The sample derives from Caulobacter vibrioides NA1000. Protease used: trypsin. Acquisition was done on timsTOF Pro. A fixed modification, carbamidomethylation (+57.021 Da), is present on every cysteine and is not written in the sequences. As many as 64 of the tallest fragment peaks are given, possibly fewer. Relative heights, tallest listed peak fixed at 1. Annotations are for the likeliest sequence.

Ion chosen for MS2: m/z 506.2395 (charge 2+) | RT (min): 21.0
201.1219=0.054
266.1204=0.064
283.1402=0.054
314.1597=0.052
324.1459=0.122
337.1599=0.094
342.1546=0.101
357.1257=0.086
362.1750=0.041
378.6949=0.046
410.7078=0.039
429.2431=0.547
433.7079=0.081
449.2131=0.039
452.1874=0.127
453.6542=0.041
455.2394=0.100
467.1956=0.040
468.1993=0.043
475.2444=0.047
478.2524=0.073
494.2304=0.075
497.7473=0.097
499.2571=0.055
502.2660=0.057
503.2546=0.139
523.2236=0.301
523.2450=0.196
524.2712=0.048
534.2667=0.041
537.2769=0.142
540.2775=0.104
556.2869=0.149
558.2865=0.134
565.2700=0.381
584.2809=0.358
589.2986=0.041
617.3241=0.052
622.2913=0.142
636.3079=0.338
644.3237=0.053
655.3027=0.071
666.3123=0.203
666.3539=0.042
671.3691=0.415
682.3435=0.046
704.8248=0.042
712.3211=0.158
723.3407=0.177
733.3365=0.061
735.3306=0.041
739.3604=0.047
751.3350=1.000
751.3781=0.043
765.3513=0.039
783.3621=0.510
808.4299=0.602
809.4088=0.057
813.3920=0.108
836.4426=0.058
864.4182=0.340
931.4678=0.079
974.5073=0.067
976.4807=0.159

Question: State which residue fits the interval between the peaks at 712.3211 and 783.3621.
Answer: The residue mass of alanine (A) is 71.0371, which matches the gap of 71.0410.

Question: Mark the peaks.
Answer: y6 655.3027, y7 712.3211, y8 783.3621, b5 494.2304, b6 565.2700, b6²⁺ 283.1402, b7 622.2913, b8 751.3350, b9 864.4182, y8-H2O 765.3513, a2 201.1219, a6 537.2769, a8 723.3407, internal AGHA 337.1599

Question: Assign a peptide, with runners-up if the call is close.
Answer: DIAGHAGEIE - confident